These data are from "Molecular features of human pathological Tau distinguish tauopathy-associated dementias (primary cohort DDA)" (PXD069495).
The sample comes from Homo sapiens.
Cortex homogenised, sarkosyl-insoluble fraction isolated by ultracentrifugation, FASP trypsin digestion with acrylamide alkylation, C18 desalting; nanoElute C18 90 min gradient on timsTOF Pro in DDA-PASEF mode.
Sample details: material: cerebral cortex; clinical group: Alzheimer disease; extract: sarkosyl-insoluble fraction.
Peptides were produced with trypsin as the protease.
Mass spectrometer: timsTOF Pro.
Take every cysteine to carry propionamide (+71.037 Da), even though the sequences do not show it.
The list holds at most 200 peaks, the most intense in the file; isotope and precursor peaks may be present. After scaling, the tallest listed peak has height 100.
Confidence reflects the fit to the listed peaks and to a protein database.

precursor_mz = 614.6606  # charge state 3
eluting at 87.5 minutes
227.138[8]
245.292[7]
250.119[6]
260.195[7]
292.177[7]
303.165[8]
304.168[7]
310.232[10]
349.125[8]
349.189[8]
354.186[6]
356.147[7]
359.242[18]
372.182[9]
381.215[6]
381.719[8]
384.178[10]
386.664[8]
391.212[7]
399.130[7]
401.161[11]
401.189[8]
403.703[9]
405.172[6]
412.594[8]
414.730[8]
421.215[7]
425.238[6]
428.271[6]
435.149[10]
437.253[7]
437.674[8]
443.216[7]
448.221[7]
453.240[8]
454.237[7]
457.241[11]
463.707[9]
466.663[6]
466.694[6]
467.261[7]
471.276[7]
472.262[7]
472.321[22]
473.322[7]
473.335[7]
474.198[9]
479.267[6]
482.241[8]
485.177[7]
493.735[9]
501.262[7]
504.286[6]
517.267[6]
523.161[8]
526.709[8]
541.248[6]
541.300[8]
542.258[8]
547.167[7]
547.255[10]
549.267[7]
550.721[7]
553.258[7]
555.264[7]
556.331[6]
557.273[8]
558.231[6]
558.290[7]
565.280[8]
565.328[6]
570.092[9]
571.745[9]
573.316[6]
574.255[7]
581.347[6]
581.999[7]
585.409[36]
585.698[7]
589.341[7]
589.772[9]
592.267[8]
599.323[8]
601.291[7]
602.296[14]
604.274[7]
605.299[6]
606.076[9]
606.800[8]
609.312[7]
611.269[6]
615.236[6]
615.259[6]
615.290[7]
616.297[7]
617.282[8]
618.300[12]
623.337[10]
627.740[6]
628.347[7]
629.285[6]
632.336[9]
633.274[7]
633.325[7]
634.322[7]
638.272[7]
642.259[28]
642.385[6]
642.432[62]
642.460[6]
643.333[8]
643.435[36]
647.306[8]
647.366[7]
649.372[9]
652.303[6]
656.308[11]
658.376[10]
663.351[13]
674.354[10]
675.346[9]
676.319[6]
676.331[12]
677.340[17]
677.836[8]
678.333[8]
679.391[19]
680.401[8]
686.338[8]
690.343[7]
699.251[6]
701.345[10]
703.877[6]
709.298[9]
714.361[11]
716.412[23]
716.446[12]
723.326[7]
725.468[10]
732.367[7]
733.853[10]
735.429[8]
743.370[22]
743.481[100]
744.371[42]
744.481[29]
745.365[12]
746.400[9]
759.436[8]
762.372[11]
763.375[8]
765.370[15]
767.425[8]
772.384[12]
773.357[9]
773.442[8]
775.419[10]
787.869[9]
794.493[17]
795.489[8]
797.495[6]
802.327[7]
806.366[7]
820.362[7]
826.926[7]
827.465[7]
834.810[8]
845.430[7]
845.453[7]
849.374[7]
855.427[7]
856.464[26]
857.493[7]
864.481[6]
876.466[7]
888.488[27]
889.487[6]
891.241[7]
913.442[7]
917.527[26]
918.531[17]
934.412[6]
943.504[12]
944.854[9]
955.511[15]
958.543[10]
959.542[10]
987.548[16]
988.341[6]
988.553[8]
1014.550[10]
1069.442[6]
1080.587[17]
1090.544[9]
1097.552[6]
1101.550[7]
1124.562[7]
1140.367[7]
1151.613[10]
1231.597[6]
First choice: GLTNYAAAYCTGLLLAR
Assignment confidence: 99%
Chemical formula: C82H132N22O24S; Calculated monoisotopic mass: 1840.9506 Da; Share of listed intensity explained: 24%; Cleavages seen: 9 of 16; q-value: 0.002; Specificity: one end was not made by the enzyme
Explained peaks: 359.242 is y3, 472.321 is y4, 473.322 is y4 M+1, 549.267 is b5, 585.409 is y5, 602.296 is b6-H2O, 642.432 is y6, 643.435 is y6 M+1, 647.366 is y12²⁺, 725.468 is y7-H2O, 743.481 is y7, 744.371 is b8-H2O, 744.481 is y7 M+1, 745.365 is b8-NH3, 762.372 is b8, 763.375 is b8 M+1, 917.527 is y8, 918.531 is y8 M+1, 1080.587 is y9, 1151.613 is y10